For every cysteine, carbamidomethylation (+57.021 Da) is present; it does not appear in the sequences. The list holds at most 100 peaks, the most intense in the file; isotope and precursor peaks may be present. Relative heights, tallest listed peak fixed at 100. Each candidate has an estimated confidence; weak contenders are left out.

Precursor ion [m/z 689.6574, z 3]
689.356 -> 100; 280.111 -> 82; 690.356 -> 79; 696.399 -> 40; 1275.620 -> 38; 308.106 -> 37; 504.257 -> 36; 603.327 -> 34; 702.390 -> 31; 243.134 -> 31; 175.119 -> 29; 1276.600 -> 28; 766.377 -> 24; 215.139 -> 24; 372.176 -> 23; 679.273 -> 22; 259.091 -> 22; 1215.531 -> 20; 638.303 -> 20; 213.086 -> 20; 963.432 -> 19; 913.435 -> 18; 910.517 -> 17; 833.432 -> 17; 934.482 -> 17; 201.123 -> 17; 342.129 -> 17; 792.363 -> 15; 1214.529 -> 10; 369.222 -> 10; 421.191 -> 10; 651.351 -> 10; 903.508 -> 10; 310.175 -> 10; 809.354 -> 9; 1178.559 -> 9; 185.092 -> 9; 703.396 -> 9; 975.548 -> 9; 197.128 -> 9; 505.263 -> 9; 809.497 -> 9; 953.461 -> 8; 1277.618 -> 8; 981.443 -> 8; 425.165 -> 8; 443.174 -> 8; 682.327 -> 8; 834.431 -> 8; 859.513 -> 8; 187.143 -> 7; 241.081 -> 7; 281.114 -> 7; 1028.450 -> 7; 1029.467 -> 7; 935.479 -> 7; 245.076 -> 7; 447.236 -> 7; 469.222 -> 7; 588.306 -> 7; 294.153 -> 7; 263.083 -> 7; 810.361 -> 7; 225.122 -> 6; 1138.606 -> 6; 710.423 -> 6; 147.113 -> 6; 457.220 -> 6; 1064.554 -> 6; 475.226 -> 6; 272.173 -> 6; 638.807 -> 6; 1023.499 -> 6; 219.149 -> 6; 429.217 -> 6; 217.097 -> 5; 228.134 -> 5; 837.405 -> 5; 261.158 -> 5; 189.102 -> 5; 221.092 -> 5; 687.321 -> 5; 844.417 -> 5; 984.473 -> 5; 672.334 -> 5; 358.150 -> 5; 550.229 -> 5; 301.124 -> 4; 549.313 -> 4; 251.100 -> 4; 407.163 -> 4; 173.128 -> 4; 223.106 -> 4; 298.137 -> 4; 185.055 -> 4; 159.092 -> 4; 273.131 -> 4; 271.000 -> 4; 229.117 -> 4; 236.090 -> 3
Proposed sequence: CFIEEIPDETMVVGHYK
Assignment confidence: very high
PTMs: only the fixed ones; Molecular formula: C92H139N21O29S2; Theoretical neutral mass: 2065.9489 Da; Mass error: +0.7 ppm; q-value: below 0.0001; Source protein: TMED4_9_11 (MEDL_44841, A0A8S3TF10); Residues: 31-47; Taxon: Mytilus edulis; Observed mass: 2065.950 Da; Order not shown by the fragments: C1-F2, D8-E9
Fragment assignments: 147.113 is y1+, 280.111 is a2+, 281.114 is a2+ M+1, 294.153 is int. VGH, 308.106 is b2+, 310.175 is y2+, 342.129 is int. PDE, 358.150 is int. GHY, 372.176 is int. IEE, 421.191 is b3+, 443.174 is int. PDET, 447.236 is y3+, 457.220 is int. VGHY, 504.257 is y4+, 505.263 is y4+ M+1, 550.229 is b4+, 603.327 is y5+, 638.303 is y11++, 638.807 is y11++ M+1, 679.273 is b5+, 702.390 is y6+, 703.396 is y6+ M+1, 792.363 is b6+, 833.432 is y7+, 834.431 is y7+ M+1, 934.482 is y8+, 935.479 is y8+ M+1, 1178.559 is y10+, 1275.620 is y11+

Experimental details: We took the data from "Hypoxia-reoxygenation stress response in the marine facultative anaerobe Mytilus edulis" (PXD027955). Sample species: Mytilus edulis. The study tests how isolated mitochondria of the blue mussel respond to acute hypoxia-reoxygenation stress (10 min anoxia then 15 min reoxygenation) compared with normoxic controls. Enriched mitochondrial phosphoproteins were analysed by label-free LC-MS/MS in five biological replicates per condition. Digestion of the proteins employed trypsin. Acquired on Q Exactive.